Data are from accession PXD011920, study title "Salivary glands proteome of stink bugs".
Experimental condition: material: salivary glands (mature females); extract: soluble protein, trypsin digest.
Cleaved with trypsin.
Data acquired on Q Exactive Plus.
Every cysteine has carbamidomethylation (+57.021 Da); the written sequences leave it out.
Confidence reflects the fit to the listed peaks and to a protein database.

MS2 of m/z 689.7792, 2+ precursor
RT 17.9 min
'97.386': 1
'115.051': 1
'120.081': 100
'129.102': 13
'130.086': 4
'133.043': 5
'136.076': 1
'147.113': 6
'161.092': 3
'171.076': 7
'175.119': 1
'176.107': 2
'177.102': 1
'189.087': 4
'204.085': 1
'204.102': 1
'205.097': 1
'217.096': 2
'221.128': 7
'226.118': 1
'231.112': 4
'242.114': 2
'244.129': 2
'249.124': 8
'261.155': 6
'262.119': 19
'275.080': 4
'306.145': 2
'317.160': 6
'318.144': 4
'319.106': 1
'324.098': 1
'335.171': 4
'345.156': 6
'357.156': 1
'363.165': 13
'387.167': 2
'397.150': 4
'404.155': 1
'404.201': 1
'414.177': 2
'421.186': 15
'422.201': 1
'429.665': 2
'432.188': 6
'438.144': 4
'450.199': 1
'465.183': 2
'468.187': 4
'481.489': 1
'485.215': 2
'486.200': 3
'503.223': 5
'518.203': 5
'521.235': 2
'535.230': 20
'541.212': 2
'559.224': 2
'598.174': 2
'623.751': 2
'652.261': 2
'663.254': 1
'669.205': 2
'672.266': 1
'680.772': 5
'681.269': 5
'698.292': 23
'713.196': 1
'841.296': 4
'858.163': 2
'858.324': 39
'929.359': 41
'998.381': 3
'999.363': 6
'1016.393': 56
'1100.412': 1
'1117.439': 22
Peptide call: GGFTSACYNCNK, firm
Calculated monoisotopic mass: 1377.5442 Da
Mass error: -0.2 ppm
Bond coverage: 10 of 11
Observed mass: 1377.544 Da
Assigned peaks: b2 (115.05), immonium F (120.08), y1-H2O (129.10), y1-NH3 (130.09), immonium C(cam) (133.04), immonium Y (136.08), y1 (147.11), int TS-CO (161.09), int TS-H2O (171.08), int GF-CO (177.10), int TS (189.09), int GF (205.10), int FT-CO (221.13), int FT-H2O (231.11), y2-NH3 (244.13), int FT (249.12), y2 (261.16), b3 (262.12), int NC (275.08), int GFT (306.15), int SAC (319.11), int CY (324.10), a4 (335.17), b4-H2O (345.16), b4 (363.17), y3 (421.19), a5 (422.20), y6^2 (429.67), b5-H2O (432.19), int CYN (438.14), b5 (450.20), y7^2 (465.18), b6-H2O (503.22), y4-NH3 (518.20), b6 (521.24), y4 (535.23), y9^2 (559.22), int CYNC (598.17), y10-H2O^2 (623.75), y11-H2O^2 (652.26), b7-H2O (663.25), precursor-H2O^2 (680.77), b7 (681.27), y5 (698.29), y6-NH3 (841.30), y6 (858.32), y7 (929.36), y8-H2O (998.38), y8-NH3 (999.36), y8 (1016.39), y9 (1117.44)